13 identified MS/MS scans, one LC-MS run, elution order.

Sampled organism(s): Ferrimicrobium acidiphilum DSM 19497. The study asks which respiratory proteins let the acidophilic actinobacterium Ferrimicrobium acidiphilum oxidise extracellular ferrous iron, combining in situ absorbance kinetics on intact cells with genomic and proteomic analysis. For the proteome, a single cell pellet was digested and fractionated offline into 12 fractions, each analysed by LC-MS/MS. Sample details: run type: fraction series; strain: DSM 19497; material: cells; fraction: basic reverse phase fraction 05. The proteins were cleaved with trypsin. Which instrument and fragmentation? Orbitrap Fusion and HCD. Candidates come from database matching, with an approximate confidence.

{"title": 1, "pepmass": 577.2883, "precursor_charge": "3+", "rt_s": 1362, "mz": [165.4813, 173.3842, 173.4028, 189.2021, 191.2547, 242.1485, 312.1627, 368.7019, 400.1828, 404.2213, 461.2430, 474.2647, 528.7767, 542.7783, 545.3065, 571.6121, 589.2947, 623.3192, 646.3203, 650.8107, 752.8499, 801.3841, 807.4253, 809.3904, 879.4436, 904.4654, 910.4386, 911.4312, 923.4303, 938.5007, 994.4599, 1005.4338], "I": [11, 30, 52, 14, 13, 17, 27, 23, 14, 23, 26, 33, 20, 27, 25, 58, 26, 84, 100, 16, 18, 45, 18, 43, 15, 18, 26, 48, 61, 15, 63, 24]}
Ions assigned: y4 474.2647; y5 +D 589.2947; y6 +G 646.3203; y7 +Y 809.3904; y8 +N 923.4303; y9 +A 994.4599; y14++ 801.3841; b5 623.3192; b5++ 312.1627; b6++ +I 368.7019; b7 +A 807.4253; b7++ 404.2213; b8++ +N 461.2430; b9++ +Y 542.7783; b8-NH3 904.4654; prec-NH3+++ 571.6121
Call: KVEEHIANYGDGIER
Assignment confidence: 0.99
Protein: Glutamine synthetase (glnII, A0A0D8FUH5)
Protein's organism: Ferrimicrobium acidiphilum

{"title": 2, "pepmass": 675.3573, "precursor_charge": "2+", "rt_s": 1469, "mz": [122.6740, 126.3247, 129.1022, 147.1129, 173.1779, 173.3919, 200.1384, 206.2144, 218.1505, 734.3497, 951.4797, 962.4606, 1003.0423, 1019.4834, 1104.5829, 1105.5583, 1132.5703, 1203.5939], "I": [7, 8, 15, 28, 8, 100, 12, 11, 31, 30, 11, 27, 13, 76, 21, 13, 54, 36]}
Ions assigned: y1 +K 147.1129; y2 +A 218.1505; b6 734.3497; b8 +VE 962.4606; b9 +G 1019.4834; b10 +I 1132.5703; b11 +A 1203.5939; y1-H2O 129.1022; y2-H2O 200.1384
Call: VRDYAEVEGIAK
Assignment confidence: 0.90
Protein: Holliday junction branch migration complex subunit RuvB (ruvB, A0A0D8FXB2)
Protein's organism: Ferrimicrobium acidiphilum

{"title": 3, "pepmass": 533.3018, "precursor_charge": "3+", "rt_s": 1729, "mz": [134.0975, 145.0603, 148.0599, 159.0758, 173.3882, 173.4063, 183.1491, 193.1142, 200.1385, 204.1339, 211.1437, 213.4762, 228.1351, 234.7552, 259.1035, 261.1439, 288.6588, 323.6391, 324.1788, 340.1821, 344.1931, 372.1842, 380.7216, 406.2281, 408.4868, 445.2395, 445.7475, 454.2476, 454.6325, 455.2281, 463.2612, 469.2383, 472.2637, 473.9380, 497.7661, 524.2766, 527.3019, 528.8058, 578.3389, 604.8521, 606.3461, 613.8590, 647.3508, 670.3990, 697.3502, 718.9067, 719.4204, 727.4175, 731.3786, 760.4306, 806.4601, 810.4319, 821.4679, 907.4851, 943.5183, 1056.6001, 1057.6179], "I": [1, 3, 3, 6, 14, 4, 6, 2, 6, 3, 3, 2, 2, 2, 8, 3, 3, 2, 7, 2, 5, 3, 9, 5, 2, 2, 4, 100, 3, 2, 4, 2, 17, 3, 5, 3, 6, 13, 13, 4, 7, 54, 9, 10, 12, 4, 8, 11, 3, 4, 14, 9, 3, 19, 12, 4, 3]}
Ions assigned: y2 +GK 204.1339; y4 +TT 406.2281; y6 +TV 606.3461; y7 +I 719.4204; y8 +S 806.4601; y9 +H 943.5183; y9++ 472.2637; y10 +I 1056.6001; y10++ 528.8058; y11++ +V 578.3389; y12++ +A 613.8590; y13++ +I 670.3990; y14++ +N 727.4175; b2 +GS 145.0603; b3 +N 259.1035; b4 +I 372.1842; y9-H2O++ 463.2612; y12-H2O++ 604.8521; y14-NH3++ 718.9067; b6-H2O 524.2766; a4 344.1931; prec-H2O+++ 527.3019; TG internal 159.0758; NI-CO internal 200.1385; NI internal 228.1351
Call: GSNIAVIHSITVTTGK
Assignment confidence: 0.99
Protein: DUF5666 domain-containing protein (FEAC_27730, A0A0D8FQR7)
Protein's organism: Ferrimicrobium acidiphilum

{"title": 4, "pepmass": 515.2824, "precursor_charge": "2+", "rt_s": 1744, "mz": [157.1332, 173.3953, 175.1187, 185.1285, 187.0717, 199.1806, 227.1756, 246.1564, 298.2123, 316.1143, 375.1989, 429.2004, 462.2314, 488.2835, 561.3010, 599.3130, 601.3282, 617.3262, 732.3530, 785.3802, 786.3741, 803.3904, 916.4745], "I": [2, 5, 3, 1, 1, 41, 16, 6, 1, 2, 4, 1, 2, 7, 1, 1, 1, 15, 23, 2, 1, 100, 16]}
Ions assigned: y1 +R 175.1187; y2 +A 246.1564; y3 +E 375.1989; y4 +L 488.2835; y5 +E 617.3262; y6 +D 732.3530; y7 +A 803.3904; y8 +L 916.4745; b2 +LL 227.1756; b3 +A 298.2123; y5-H2O 599.3130; y7-H2O 785.3802; a2 199.1806; LA-CO internal 157.1332; LA internal 185.1285; AD internal 187.0717; ADE internal 316.1143; LADE internal 429.2004
Call: LLADELEAR
Assignment confidence: 0.99
Protein: 4-diphosphocytidyl-2-C-methyl-D-erythritol kinase (ispE, A0A0D8FXG5)
Protein's organism: Ferrimicrobium acidiphilum

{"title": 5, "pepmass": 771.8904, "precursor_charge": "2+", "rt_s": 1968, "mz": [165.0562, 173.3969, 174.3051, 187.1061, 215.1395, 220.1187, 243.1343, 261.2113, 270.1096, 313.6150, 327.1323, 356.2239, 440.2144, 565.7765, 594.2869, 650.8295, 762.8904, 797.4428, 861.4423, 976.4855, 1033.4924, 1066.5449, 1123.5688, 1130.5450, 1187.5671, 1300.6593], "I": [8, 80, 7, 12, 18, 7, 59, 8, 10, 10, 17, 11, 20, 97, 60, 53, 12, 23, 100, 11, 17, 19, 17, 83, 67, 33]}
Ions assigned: y7 861.4423; y9 +GD 1033.4924; y10 +P 1130.5450; y10++ 565.7765; y11 +G 1187.5671; y11++ 594.2869; y12 +L 1300.6593; y12++ 650.8295; b2 +LE 243.1343; b3 +L 356.2239; y7-CH4SO 797.4428; y10-CH4SO 1066.5449; y11-CH4SO 1123.5688; a2 215.1395; prec-H2O++ 762.8904; PGD internal 270.1096; GPGD internal 327.1323
Call: LELGPGDPEVELM[Oxidation]K
Assignment confidence: 0.90
Protein: UDP-N-acetylenolpyruvoylglucosamine reductase (murB, A0A0D8FWK6)
Protein's organism: Ferrimicrobium acidiphilum

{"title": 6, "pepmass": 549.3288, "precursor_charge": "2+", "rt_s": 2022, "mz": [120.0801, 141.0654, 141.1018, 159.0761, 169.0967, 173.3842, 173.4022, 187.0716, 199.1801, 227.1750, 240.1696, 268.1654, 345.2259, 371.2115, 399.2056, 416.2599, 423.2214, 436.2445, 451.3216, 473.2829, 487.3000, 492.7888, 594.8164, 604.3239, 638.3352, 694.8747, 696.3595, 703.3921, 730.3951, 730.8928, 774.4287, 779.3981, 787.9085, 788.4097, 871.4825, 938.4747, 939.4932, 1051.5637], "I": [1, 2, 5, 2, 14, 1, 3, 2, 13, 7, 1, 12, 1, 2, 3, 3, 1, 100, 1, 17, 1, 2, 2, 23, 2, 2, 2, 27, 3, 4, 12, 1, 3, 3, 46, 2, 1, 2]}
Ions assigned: y3 +VAR 345.2259; y4 +A 416.2599; y5 +G 473.2829; y6 +M 604.3239; y7 +V 703.3921; y8 +A 774.4287; y9 +P 871.4825; y9++ 436.2445; y10++ +L 492.7888; b2 +LL 227.1750; a2 199.1801; PA-CO internal 141.1018; PA internal 169.0967; PAV internal 268.1654; PAVM internal 399.2056
Call: LLPAVMGAVAR
Assignment confidence: 0.99
Protein: Amino acid permease (FEAC_28710, A0A0D8FQ45)
Protein's organism: Ferrimicrobium acidiphilum

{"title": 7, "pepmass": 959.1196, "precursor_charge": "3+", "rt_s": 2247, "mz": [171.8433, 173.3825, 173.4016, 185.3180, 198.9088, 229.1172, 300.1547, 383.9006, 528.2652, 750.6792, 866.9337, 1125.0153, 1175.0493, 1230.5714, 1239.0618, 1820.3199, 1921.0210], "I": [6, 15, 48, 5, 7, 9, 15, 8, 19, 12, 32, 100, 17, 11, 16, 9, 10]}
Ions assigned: y14++ 866.9337; y19++ 1125.0153; y21++ +EV 1239.0618; b2 +VE 229.1172; b3 +A 300.1547; b5 +VE 528.2652
Call: VEAVEVPC[Carbamidomethyl]SGDPFDVDTREDLEQLR
Assignment confidence: 0.90
Protein: Bifunctional protein GlmU (glmU1, A0A0D8FW64)
Protein's organism: Ferrimicrobium acidiphilum

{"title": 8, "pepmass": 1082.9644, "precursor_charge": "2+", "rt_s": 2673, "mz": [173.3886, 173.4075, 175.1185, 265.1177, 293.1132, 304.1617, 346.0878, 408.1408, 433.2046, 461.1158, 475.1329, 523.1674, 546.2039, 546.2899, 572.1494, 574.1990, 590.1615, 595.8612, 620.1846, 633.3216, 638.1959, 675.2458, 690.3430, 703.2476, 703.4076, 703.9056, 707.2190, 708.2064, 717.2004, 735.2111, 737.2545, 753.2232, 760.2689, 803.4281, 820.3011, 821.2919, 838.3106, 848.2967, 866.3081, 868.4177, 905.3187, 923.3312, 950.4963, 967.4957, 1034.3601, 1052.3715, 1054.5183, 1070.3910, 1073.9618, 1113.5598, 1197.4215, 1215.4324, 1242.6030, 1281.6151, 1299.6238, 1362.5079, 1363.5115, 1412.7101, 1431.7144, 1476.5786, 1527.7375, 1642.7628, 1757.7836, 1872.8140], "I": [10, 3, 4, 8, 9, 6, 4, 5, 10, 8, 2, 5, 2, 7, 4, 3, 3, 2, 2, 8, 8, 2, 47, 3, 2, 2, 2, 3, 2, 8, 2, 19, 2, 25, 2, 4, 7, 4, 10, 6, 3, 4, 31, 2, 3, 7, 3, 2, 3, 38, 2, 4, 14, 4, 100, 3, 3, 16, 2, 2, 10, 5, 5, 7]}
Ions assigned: y1 +R 175.1185; y2 +E 304.1617; y3 +E 433.2046; y4 +I 546.2899; y5 +S 633.3216; y6 +G 690.3430; y7 +L 803.4281; y8 +F 950.4963; y9 +Y 1113.5598; y10 +E 1242.6030; y11 +G 1299.6238; y12 +I 1412.7101; y13 +D 1527.7375; y14 +D 1642.7628; y15 +D 1757.7836; y16 +D 1872.8140; b2 +YE 293.1132; b3 +D 408.1408; b4 +D 523.1674; b5 +D 638.1959; b6 +D 753.2232; b7 +I 866.3081; b8 +G 923.3312; b9 +E 1052.3715; b10 +Y 1215.4324; b11 +F 1362.5079; y11-H2O 1281.6151; b5-H2O 620.1846; b6-H2O 735.2111; b7-H2O 848.2967; b8-H2O 905.3187; b9-H2O 1034.3601; b10-H2O 1197.4215; a2 265.1177; a7 838.3106; prec-H2O++ 1073.9618; DDD internal 346.0878; DDDD internal 461.1158; EDDD internal 475.1329; b11 isotope 1363.5115
Call: YEDDDDIGEYFLGSIEER
Assignment confidence: 0.99
Protein: Transcription elongation factor GreA (greA, A0A0D8FW35)
Protein's organism: Ferrimicrobium acidiphilum

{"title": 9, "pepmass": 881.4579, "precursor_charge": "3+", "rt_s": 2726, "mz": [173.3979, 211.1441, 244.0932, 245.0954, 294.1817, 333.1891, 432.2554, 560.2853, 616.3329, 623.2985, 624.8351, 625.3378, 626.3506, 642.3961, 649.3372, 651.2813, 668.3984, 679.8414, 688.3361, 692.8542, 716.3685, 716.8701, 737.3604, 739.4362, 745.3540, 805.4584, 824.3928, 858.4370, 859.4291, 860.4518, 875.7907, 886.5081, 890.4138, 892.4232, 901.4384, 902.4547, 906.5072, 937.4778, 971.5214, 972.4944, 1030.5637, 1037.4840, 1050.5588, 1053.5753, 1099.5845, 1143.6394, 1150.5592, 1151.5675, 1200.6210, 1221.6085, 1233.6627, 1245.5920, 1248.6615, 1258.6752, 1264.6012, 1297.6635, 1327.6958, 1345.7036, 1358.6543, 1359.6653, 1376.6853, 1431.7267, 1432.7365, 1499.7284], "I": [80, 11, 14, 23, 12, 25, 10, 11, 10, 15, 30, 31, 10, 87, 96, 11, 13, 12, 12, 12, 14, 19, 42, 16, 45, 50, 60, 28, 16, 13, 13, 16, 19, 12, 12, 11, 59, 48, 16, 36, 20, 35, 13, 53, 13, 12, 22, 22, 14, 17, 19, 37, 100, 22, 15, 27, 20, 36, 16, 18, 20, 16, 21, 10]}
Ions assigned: y3 +GTR 333.1891; y4 +V 432.2554; y6 +PL 642.3961; y7 +Y 805.4584; y8 +T 906.5072; y9 +F 1053.5753; y10 +M[Oxidation] 1200.6210; y11 +P 1297.6635; y11++ 649.3372; y12++ +S 692.8542; y13 +D 1499.7284; b2 +LP 211.1441; b7 668.3984; b8 +A 739.4362; b9 +F 886.5081; b11 +SG 1030.5637; b12 +L 1143.6394; b13 +D 1258.6752; b14 +S 1345.7036; y11-CH4SO 1233.6627; b14-H2O 1327.6958; prec-NH3+++ 875.7907
Call: LPVGSTIAFSGLDSPM[Oxidation]FTYPLVGTR
Assignment confidence: 0.99
Protein: Glycosyltransferase RgtA/B/C/D-like domain-containing protein (FEAC_29130, A0A0D8FQC8)
Protein's organism: Ferrimicrobium acidiphilum
Probable co-eluting peptide: MFASDVGM[Oxidation]STTVDALQLLGGYGYTK (3+, m/z 881.09): b6 651.2813; y6 688.3361; y7 745.3540; y8 858.4370; y9 971.5214; y10 1099.5845

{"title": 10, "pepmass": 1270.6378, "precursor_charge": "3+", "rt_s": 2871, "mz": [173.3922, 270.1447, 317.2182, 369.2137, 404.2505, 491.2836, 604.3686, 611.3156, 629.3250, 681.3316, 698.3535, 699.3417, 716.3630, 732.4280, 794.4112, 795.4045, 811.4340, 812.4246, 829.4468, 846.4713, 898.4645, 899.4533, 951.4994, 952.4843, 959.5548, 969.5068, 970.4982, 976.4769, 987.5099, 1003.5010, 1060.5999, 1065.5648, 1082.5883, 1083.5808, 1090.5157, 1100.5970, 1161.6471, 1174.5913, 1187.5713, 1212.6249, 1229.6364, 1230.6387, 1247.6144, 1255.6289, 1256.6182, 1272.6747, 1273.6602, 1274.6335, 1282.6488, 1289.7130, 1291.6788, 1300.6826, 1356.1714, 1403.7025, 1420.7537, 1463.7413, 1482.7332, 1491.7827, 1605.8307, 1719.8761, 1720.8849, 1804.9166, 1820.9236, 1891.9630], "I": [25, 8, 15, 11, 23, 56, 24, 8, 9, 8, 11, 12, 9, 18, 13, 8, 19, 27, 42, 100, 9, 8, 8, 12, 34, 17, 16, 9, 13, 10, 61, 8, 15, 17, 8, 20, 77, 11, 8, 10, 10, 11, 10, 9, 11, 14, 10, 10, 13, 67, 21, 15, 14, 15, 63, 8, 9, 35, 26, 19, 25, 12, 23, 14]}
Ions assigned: y3 +GLK 317.2182; y4 +S 404.2505; y5 +S 491.2836; y6 +L 604.3686; y7 +Q 732.4280; y8 +N 846.4713; y9 +I 959.5548; y10 +T 1060.5999; y11 +T 1161.6471; y12 +Q 1289.7130; y13 +M 1420.7537; y14 +A 1491.7827; y15 +N 1605.8307; y16 +N 1719.8761; y17 +T 1820.9236; y18 +A 1891.9630; y19++ +N 1003.5010; y23++ 1255.6289; b7 716.3630; b8 +I 829.4468; b10 +SA 987.5099; b11 +I 1100.5970; b12 +E 1229.6364; b13 +A 1300.6826; b14 +Y 1463.7413; b17 +NNL 1804.9166; y12-NH3 1272.6747; y15-H2O++ 794.4112; y28-NH3++ 1482.7332; b3-H2O 270.1447; b4-H2O 369.2137; b7-H2O 698.3535; b7-NH3 699.3417; b8-H2O 811.4340; b8-NH3 812.4246; b9-H2O 898.4645; b9-NH3 899.4533; b10-H2O 969.5068; b10-NH3 970.4982; b11-H2O 1082.5883; b11-NH3 1083.5808; b12-NH3 1212.6249; b12 isotope 1230.6387; y16 isotope 1720.8849
Call: SLSVNTNISAIEAYNNLNATNNAMQTTINQLSSGLK
Assignment confidence: 0.99
Protein: Flagellin (hag, A0A0D8FYD3)
Protein's organism: Ferrimicrobium acidiphilum

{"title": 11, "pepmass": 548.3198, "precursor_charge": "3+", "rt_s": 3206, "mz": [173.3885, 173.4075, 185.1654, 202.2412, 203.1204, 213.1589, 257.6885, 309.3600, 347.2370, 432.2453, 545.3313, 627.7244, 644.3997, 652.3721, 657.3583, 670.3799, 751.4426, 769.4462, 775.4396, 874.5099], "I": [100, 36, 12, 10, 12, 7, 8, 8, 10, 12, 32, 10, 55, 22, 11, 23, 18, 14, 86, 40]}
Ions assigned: y4 432.2453; y5 +L 545.3313; y6 +V 644.3997; y7 +M 775.4396; y8 +V 874.5099; b2 +VL 213.1589; b7 670.3799; b8 +V 769.4462; b7-H2O 652.3721; b8-H2O 751.4426; a2 185.1654
Call: VLTAVDAVVMVLDVAK
Assignment confidence: 0.90
Protein: Peptide chain release factor 3 (prfC, A0A0D8FVX0)
Protein's organism: Ferrimicrobium acidiphilum

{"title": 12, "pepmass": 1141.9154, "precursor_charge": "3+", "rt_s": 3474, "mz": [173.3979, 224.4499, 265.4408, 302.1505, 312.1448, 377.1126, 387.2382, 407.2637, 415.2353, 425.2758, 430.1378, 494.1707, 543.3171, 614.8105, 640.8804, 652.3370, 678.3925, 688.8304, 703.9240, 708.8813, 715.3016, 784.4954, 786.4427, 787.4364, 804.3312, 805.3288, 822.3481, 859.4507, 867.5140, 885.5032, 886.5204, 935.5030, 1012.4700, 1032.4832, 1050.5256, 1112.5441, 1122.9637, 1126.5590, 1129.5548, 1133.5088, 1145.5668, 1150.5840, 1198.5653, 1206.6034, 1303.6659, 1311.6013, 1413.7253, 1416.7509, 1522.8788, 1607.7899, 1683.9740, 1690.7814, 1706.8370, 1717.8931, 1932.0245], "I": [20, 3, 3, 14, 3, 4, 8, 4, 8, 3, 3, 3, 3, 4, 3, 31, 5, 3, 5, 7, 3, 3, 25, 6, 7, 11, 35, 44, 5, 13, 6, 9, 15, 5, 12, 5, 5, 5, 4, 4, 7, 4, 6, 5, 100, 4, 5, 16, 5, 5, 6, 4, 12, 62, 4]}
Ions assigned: y6 678.3925; y8 +QE 935.5030; y9 +D 1050.5256; y11 +GV 1206.6034; y12 +P 1303.6659; y12++ 652.3370; y13 +L 1416.7509; y13++ 708.8813; y16 +PGF 1717.8931; y16++ 859.4507; b3 +TC[Carbamidomethyl]D 377.1126; b7 822.3481; b9 +PI 1032.4832; b10 +L 1145.5668; b14 1607.7899; b15 +V 1706.8370; b4-H2O 430.1378; b7-H2O 804.3312; b7-NH3 805.3288; PGF internal 302.1505; PGFL internal 415.2353; PILT internal 425.2758; C[Carbamidomethyl]DAF internal 494.1707
Call: TC[Carbamidomethyl]DAFNIPILTFVDVPGFLPGVDQEYGGIIR
Assignment confidence: 0.90
Protein: Putative propionyl-CoA carboxylase beta chain 5 (accD52, A0A0D8FUH9)
Protein's organism: Ferrimicrobium acidiphilum

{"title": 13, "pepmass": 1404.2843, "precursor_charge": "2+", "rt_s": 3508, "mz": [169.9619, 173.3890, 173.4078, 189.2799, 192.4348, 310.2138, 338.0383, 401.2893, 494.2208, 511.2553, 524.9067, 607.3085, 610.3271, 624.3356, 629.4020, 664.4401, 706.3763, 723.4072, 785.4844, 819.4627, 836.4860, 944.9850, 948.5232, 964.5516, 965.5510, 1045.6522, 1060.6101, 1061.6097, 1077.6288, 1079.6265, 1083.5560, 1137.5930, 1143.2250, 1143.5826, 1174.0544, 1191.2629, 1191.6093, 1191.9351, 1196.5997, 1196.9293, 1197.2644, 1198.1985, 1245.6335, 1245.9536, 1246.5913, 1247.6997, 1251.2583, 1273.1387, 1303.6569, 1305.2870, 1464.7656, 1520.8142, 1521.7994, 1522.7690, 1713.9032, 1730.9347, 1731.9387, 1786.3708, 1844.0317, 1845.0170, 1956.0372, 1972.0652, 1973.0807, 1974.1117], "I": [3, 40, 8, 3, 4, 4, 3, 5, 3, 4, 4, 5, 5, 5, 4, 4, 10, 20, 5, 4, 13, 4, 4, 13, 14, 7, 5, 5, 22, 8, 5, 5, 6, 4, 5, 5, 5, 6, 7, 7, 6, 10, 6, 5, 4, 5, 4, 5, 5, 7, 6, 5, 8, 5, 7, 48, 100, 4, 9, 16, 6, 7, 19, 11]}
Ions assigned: y3 +LLR 401.2893; y5 +ID 629.4020; y7 +GV 785.4844; y9 +FL 1045.6522; y11 +SD 1247.6997; y14 +GSE 1520.8142; y16 +PI 1730.9347; y17 +L 1844.0317; y18 +Q 1972.0652; b5 511.2553; b6 +L 624.3356; b7 +V 723.4072; b8 +I 836.4860; b9 +Q 964.5516; b10 +L 1077.6288; y16-NH3 1713.9032; b5-NH3 494.2208; b6-NH3 607.3085; b7-NH3 706.3763; b8-NH3 819.4627; b10-NH3 1060.6101; PLV internal 310.2138; PLVIQL internal 664.4401; b9 isotope 965.5510; b10-NH3 isotope 1061.6097
Call: LDANPLVIQLPIGSESDFLGVIDLLR
Assignment confidence: 0.90
Protein: Elongation factor G (fusA2, A0A0D8FXL9)
Protein's organism: Ferrimicrobium acidiphilum